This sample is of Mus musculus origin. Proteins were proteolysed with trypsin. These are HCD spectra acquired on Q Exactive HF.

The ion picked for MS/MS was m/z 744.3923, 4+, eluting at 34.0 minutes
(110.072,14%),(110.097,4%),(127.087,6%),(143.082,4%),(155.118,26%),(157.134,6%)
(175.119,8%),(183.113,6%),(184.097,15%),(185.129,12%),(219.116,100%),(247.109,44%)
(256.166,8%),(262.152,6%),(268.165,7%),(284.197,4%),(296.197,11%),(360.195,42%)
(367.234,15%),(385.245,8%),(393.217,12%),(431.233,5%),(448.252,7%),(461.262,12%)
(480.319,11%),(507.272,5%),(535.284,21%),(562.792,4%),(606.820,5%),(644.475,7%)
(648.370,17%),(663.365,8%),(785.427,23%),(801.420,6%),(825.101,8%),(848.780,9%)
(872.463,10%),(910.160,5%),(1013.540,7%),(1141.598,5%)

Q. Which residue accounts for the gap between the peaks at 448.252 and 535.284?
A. That is a gap of 87.032, so it matches serine (S) (residue mass 87.032).

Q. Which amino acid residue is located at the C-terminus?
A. Residue: arginine (R).

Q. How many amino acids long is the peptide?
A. 27 residues long.

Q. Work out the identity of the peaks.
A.
110.072,H immonium
143.082,internal-AA
157.134,internal-LA-CO
175.119,y1
183.113,b2-CH4SO
185.129,internal-LA
219.116,a2
247.109,b2
256.166,internal-LAA
262.152,y2
284.197,internal-VLA
296.197,b3-CH4SO
360.195,b3
367.234,b4-CH4SO
393.217,y7^2
431.233,b4
448.252,y4
507.272,y8^2
535.284,y5
562.792,y9-NH3^2
606.820,y10^2
648.370,y6
663.365,y11^2
785.427,y7
801.420,y21^3
825.101,y22^3
848.780,y23^3
872.463,y24^3
910.160,y25^3
1013.540,y8
1141.598,y9

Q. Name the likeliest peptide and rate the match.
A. M[Oxidation]VLAAAGGVEHQQLLDLAQK[Succinyl]HLSSVSR
Confidence in the match: 0.99

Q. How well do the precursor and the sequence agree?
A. m/z calculated: 744.3908. Resulting error: +2.0 ppm.